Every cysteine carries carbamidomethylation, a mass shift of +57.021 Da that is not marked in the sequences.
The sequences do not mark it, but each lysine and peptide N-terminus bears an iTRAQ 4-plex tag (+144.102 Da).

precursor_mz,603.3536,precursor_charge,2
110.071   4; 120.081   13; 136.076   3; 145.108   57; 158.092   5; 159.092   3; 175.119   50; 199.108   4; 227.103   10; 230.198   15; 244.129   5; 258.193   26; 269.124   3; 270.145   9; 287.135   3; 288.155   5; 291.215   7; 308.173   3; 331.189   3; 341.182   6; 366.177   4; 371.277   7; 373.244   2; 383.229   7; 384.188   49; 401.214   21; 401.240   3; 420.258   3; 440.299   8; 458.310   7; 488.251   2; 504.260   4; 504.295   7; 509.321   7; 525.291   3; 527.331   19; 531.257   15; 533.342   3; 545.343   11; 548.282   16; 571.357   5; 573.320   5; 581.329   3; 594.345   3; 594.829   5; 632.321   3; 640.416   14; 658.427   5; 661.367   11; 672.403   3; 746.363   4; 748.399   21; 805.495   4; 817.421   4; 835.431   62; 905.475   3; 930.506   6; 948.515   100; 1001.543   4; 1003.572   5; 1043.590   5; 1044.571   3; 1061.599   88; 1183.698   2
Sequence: ILSSIFPER (high, 99%)
Mods: only the fixed ones
Intensity explained: 73%
Cleavages seen: 7 of 8
Order not fixed by the main ion series: P7-E8
Labelled peaks: 120.081 Imm-F; 145.108 cleaved tag; 158.092 y1-NH3; 175.119 y1; 199.108 int. PE-CO; 227.103 int. PE; 230.198 a1; 258.193 b1; 270.145 int. LSS-H2O; 287.135 y2-NH3; 288.155 int. LSS; 331.189 y5²⁺; 371.277 b2; 384.188 y3-NH3; 401.214 y3; 401.240 int. LSSI; 440.299 b3-H2O; 458.310 b3; 527.331 b4-H2O; 531.257 y4-NH3; 545.343 b4; 548.282 y4; 594.345 precursor-H2O²⁺; 640.416 b5-H2O; 658.427 b5; 661.367 y5; 748.399 y6; 805.495 b6; 817.421 y7-H2O; 835.431 y7; 930.506 y8-H2O; 948.515 y8

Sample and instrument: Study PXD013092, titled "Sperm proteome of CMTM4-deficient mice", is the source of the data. Species sampled: Mus musculus. Conditions of this sample: material: sperm; itraq mix: Cmtm4 knockout and wild type. Enzyme used for proteolysis: trypsin. MS used: Q Exactive.